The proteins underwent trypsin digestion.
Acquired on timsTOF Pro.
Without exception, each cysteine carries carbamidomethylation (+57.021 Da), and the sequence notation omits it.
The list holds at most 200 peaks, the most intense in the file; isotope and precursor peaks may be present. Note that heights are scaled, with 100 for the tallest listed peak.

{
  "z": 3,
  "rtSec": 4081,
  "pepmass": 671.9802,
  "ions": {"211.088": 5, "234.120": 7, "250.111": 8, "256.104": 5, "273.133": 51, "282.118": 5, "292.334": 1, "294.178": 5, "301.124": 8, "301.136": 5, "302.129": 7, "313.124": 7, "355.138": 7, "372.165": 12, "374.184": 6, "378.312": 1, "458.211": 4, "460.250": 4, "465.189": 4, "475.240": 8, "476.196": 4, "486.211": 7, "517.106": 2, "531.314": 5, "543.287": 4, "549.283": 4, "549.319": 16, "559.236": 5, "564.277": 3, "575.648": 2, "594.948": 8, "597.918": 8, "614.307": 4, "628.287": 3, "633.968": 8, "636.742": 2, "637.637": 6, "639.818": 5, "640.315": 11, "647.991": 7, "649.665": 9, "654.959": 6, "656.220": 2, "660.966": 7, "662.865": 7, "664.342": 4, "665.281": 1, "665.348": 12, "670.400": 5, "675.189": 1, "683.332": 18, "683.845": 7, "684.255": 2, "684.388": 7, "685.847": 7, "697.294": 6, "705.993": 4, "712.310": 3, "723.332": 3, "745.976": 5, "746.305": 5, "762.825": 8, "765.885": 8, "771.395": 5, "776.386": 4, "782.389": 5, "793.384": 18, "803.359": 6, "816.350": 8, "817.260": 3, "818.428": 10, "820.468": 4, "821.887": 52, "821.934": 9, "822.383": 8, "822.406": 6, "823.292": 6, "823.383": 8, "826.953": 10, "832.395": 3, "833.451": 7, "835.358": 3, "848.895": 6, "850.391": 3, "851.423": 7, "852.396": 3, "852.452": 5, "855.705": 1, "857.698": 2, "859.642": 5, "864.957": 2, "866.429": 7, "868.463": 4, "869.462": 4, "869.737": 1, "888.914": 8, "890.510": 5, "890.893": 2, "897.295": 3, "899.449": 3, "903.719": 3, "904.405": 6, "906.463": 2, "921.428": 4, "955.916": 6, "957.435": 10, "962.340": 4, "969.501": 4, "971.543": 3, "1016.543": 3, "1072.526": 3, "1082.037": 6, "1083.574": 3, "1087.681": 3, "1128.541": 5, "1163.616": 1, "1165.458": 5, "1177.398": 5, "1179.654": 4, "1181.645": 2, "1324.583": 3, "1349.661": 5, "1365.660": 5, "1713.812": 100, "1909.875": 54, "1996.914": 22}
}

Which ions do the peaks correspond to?
549.319 -> y4, 664.342 -> y5, 793.384 -> y6, 906.463 -> y7, 1163.616 -> y9, 639.818 -> y10^2, 1365.660 -> y11, 683.332 -> y11^2, 821.887 -> y13^2, 1713.812 -> y14, 633.968 -> y15^3, 301.124 -> b2, 372.165 -> b3, 486.211 -> b4, 1016.543 -> y8-H2O, 848.895 -> y14-NH3^2, 355.138 -> b3-NH3, 273.133 -> a2, 458.211 -> a4, 822.383 -> y13^2+i

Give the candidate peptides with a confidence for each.
NWANYSDEKLEDFINR [secure, 99%]